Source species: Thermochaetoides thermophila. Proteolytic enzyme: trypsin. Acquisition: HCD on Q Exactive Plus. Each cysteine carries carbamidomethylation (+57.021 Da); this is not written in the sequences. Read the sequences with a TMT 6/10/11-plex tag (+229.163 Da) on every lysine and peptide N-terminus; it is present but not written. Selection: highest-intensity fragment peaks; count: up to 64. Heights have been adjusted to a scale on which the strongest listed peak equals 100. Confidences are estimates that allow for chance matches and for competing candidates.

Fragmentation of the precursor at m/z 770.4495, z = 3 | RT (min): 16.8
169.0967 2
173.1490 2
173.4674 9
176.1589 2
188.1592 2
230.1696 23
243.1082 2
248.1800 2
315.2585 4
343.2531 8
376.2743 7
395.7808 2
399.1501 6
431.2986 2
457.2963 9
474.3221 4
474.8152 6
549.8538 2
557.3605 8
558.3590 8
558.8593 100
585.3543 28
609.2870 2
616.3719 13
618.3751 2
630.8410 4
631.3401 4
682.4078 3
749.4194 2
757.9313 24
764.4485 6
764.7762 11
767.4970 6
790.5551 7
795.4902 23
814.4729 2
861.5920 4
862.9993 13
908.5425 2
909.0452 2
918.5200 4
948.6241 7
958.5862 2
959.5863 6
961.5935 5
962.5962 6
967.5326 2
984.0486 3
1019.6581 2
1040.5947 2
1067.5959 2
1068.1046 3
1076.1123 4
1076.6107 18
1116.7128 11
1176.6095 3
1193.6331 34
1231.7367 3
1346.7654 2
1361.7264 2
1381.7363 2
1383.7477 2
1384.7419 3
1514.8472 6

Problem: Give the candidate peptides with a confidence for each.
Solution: LNQPLPADDPASAGKK
How sure: 99%

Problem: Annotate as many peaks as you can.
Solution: {"169.0967": "PA internal", "230.1696": "tag ion", "243.1082": "NQ internal", "315.2585": "a1", "343.2531": "b1", "376.2743": "y1", "395.7808": "y3^2+", "399.1501": "PADD internal", "431.2986": "y4^2+", "457.2963": "b2", "474.8152": "y5^2+", "549.8538": "y7-H2O^2+", "557.3605": "a3", "558.8593": "y7^2+", "585.3543": "b3", "609.2870": "PLPADD internal", "616.3719": "y8^2+", "682.4078": "b4", "749.4194": "y11-NH3^2+", "757.9313": "y11^2+", "764.4485": "parent-H2O^3+", "764.7762": "parent-NH3^3+", "767.4970": "a5", "790.5551": "y3", "795.4902": "b5", "814.4729": "y12^2+", "861.5920": "y4", "862.9993": "y13^2+", "918.5200": "y14-NH3^2+", "948.6241": "y5", "967.5326": "b15^2+", "984.0486": "y15^2+", "1019.6581": "y6", "1116.7128": "y7", "1176.6095": "b9-NH3", "1193.6331": "b9", "1231.7367": "y8", "1346.7654": "y9", "1361.7264": "b11", "1514.8472": "y11"}